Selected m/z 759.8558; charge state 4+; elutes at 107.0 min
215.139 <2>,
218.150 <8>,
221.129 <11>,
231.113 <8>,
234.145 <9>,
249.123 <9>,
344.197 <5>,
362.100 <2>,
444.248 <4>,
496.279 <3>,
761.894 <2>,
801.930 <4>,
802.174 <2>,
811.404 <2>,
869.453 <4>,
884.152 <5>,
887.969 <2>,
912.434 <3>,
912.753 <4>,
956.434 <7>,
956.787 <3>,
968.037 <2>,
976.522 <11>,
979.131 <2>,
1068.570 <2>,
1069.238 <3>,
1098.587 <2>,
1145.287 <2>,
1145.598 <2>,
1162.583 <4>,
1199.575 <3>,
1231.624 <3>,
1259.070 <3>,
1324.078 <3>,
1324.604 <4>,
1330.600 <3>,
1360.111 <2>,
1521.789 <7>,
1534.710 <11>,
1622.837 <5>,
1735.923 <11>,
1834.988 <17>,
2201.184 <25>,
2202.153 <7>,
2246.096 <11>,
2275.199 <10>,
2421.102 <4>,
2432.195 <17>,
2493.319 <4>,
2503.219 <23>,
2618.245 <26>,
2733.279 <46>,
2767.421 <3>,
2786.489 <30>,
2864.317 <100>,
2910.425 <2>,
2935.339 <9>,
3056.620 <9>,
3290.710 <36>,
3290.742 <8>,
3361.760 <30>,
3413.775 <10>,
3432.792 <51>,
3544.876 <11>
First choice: TAMDDAWLERVVDQEDADGRFATPEAK
How sure: fairly high
Other possibilities: nothing close
Formula: C129H198N36O47S | Calculated mass: 3035.3931 Da | Matched intensity: 42% | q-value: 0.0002 | Observed mass: 3035.394 Da | Residues the ladder does not order: L8-D13, Q14-D16, A17-D18, G19-F21, A22-T23, P24-E25, A26-K27
Fragment matches: y2 = 218.150; y4 = 444.248; y9 = 976.522; y11 = 1162.583; y14 = 1534.710; y20 = 2246.096; y21 = 2432.195; y21^3+ = 811.404; y22 = 2503.219; y23 = 2618.245; y24 = 2733.279; y25 = 2864.317; y26 = 2935.339; y26^3+ = 979.131; b21 = 2421.102; int(MDD) = 362.100
Likely also present: FTIAASFGNVHGVYKPGNVVLTPTILRDSQDYVSK (5+, m/z 759.60): y2 = 234.145; b2 = 249.123; y4 = 496.279; y13 = 1521.789; y14 = 1622.837; y15 = 1735.923; y16 = 1834.988; y25 = 2786.489; y28 = 3056.620; y30 = 3290.710; y31 = 3361.760; y32 = 3432.792

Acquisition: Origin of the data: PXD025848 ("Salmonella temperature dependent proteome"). Species: Salmonella enterica subsp. enterica serovar Typhimurium str. 14028S. Sample conditions: strain: 14028s (NCTC 12023); genotype: wild type; material: whole cell lysate; treatment: growth temperature 20 °C; medium: LB medium. Protease: trypsin. MS/MS acquired on Q Exactive.